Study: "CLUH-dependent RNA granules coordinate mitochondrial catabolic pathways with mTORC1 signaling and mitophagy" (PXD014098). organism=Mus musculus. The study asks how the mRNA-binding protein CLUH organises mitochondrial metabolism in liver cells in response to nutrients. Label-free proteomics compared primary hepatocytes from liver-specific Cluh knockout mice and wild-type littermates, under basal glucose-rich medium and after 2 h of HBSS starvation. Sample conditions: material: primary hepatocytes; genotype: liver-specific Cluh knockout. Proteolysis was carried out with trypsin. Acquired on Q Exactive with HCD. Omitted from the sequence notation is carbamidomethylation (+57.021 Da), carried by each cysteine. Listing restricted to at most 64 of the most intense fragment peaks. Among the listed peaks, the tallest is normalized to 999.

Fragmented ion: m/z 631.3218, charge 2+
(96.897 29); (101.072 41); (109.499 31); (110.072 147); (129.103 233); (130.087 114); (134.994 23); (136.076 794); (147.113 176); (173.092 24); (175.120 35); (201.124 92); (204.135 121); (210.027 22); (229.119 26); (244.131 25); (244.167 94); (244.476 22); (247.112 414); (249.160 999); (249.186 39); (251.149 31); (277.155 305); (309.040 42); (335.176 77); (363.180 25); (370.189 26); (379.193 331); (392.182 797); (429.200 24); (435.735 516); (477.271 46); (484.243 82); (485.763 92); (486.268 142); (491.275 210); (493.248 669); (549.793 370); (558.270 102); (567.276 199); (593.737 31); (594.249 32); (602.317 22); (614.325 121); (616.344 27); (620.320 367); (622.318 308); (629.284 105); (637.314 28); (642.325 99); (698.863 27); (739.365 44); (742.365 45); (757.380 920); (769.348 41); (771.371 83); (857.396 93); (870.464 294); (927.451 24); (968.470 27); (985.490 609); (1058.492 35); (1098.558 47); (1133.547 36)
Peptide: YLDIHERMGK
Confidence: 0.99
Modifications: none
Formula: C55H88N16O16S
Monoisotopic mass: 1260.6285 Da
Cleavages seen: 9 of 9
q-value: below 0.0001
Protein match: Mitochondrial import inner membrane translocase subunit Tim10 (Timm10, P62073)
Protein positions: 58-67
Taxon: Mus musculus
Stretches of unproven order: none
Peak assignments: 249.160: a2, 757.380: y6, 392.182: b3, 136.076: immonium Y, 493.248: y8^2, 985.490: y8, 435.735: y7^2, 549.793: y9^2, 620.320: y5, 379.193: y6^2, 622.318: precursor-H2O^2, 277.155: b2, 870.464: y7, 129.103: y1-H2O, 491.275: y4, 147.113: y1, 110.072: immonium H, 204.135: y2, 130.087: y1-NH3, 558.270: b9^2, 642.325: b5, 201.124: int(LD-CO), 771.371: b6, 484.243: y8-H2O^2, 335.176: y3, 739.365: y6-H2O, 251.149: int(IH), 968.470: y8-NH3, 370.189: y6-H2O^2, 229.119: int(LD)